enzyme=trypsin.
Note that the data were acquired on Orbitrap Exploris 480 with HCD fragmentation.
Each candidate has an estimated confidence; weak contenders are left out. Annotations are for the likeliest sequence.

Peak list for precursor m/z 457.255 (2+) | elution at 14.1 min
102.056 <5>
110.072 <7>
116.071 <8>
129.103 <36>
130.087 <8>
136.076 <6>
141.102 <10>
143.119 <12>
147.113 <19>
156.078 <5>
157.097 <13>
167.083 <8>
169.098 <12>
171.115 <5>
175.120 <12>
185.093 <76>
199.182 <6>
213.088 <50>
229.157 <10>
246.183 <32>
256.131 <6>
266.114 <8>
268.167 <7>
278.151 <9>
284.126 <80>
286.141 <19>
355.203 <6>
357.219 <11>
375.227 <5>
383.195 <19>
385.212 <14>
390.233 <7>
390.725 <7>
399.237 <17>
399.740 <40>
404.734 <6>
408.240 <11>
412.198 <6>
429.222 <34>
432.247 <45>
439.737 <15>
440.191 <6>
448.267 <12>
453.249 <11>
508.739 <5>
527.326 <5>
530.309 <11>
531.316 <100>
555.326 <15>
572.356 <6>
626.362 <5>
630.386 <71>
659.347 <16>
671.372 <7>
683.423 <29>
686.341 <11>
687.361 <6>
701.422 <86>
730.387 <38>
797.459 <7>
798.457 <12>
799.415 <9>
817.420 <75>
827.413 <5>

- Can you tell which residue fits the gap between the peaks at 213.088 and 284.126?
  They sit 71.038 apart, and that matches alanine (A) (residue mass 71.037).

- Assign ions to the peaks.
  102.06 → imm. E
129.10 → y1-H2O
130.09 → y1-NH3
141.10 → internal-PA-CO
143.12 → internal-AV-CO
147.11 → y1
157.10 → internal-VG
169.10 → internal-PA
171.12 → internal-AV
185.09 → a2
213.09 → b2
229.16 → y2-NH3
246.18 → y2
256.13 → a3
266.11 → b3-H2O
268.17 → internal-PAV
284.13 → b3
286.14 → internal-VGE
357.22 → y3-H2O
375.23 → y3
383.20 → b4
385.21 → internal-VVGE
399.74 → y8++
432.25 → y4
531.32 → y5
630.39 → y6
701.42 → y7

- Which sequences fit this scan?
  {"DPAVVGEVK": "99%"}

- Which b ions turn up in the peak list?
  b2, b3 and b4.

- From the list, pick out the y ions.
  y1, y2, y3, y4, y5, y6, y7 and y8.